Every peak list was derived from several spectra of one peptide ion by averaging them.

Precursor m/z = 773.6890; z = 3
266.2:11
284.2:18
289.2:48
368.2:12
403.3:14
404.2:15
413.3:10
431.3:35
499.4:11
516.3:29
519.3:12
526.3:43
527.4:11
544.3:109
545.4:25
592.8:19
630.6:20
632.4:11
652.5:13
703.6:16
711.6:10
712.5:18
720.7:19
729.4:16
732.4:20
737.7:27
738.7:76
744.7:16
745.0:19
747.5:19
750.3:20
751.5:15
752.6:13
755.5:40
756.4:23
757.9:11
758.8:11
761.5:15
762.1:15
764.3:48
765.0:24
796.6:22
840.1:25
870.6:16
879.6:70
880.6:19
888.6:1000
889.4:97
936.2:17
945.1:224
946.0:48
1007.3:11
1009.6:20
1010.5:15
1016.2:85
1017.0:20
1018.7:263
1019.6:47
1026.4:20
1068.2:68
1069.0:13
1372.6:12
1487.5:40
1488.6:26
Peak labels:
289.2 y2+
1026.4 y8+
796.6 y13++
840.1 y14++
888.6 y15++
945.1 y16++
630.6 y16+++
1018.7 y17++
1068.2 y18++
431.3 b4+
544.3 b5+
1016.2 b18++
879.6 y15-H2O++
526.3 b5-H2O+
516.3 a5+
527.4 b5-H2O+ isotope
545.4 b5+ isotope
Proposed sequence: SPVFLPSGETYDQEHLDDNR
Conf.: high
Modifications: none; Theoretical neutral mass: 2318.0451 Da; Protein match: Phospho-2-dehydro-3-deoxyheptonate aldolase, tyrosine-inhibited (aro4, Q9UT09); Residues the ladder does not order: S1-P2, G8-D12, Q13-D18, N19-R20

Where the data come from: Sample origin: Schizosaccharomyces pombe. Precursor fragmentation: CID. Fragments were measured at unit resolution, so match them within 0.5 m/z.